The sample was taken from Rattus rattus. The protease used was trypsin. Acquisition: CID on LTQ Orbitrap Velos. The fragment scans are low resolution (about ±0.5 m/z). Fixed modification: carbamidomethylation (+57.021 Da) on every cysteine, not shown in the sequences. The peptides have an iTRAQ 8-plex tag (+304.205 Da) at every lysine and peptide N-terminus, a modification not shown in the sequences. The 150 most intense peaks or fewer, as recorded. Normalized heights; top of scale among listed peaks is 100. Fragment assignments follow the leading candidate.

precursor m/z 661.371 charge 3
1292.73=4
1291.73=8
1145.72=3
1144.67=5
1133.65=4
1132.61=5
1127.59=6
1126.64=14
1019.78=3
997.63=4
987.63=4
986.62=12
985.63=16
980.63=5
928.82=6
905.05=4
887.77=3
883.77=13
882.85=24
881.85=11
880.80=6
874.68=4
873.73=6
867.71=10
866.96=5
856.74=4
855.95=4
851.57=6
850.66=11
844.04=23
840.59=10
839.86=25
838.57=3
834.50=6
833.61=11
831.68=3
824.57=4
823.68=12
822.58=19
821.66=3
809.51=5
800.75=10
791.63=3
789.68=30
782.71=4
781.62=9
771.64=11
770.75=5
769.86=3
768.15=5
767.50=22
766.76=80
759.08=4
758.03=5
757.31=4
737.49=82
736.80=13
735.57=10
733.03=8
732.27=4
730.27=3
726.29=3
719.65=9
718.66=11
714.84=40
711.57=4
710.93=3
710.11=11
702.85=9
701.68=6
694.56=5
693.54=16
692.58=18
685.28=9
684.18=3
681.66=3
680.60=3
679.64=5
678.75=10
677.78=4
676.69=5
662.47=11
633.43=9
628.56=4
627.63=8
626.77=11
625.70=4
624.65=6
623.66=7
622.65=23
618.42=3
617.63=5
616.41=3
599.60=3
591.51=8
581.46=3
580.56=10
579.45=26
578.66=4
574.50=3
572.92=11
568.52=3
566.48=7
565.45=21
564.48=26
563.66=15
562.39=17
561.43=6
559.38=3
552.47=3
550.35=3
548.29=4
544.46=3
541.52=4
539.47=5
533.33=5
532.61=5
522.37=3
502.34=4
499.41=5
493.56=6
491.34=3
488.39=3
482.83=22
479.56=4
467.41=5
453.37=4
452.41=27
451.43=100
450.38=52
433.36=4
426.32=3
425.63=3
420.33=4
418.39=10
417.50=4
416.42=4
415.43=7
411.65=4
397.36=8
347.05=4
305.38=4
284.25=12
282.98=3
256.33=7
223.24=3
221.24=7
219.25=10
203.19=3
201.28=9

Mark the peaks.
451.43 y1 | 564.48 y2 | 735.57 y4 | 850.66 y5 | 997.63 y6 | 499.41 y6 2+ | 822.58 b4 | 985.63 b5 | 1132.61 b6 | 710.11 b9 2+ | 766.76 b10 2+ | 833.61 y5-NH3 | 823.68 b4 13C | 834.50 y5-NH3 13C | 851.57 y5 13C | 986.62 b5 13C | 1133.65 b6 13C

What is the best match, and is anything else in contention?
#1 FLQEYFDGNLK (prob. 90%)